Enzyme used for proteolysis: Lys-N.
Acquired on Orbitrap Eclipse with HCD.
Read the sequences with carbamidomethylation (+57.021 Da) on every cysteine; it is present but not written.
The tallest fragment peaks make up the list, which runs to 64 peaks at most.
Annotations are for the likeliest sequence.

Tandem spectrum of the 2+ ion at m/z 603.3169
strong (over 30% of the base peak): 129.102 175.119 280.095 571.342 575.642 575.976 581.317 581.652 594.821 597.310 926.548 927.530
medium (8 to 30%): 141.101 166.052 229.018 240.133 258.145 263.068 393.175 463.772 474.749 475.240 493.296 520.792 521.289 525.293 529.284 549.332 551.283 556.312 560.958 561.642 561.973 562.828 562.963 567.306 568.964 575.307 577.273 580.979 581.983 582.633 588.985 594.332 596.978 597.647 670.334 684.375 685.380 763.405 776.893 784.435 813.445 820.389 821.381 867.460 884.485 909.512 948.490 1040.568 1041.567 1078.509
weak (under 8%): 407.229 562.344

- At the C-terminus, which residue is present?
  Methionine, M.

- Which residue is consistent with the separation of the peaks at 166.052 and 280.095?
  The residue matching the gap of 114.043 is asparagine (N), residue mass 114.043.

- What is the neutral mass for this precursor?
  Neutral mass: 1204.619 Da; formula: (m/z − 1.00728) × 2.

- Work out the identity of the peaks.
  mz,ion
166.052,y1
240.133,b2-H2O
258.145,b2
263.068,y2-NH3
280.095,y2
393.175,y3
407.229,b8(2+)
463.772,b9(2+)
474.749,y9(2+)
520.792,b10(2+)
521.289,b10(2+) iso1
813.445,b8
820.389,y8
884.485,y9-CH4SO
909.512,b9-NH3
926.548,b9
948.490,y9
1040.568,b10

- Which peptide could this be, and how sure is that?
    KEKGGKNAINM[+15.9949] [99%]

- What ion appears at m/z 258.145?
  m/z 258.145 represents b2, namely the first 2 residues (KE), charge 1+.

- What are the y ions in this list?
  y1, y2, y3, y8 and y9.

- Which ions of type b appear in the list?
  b2, b8, b9 and b10.

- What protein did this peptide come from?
  Synaptotagmin-1 (SYT1, P21579), residues 94 to 104.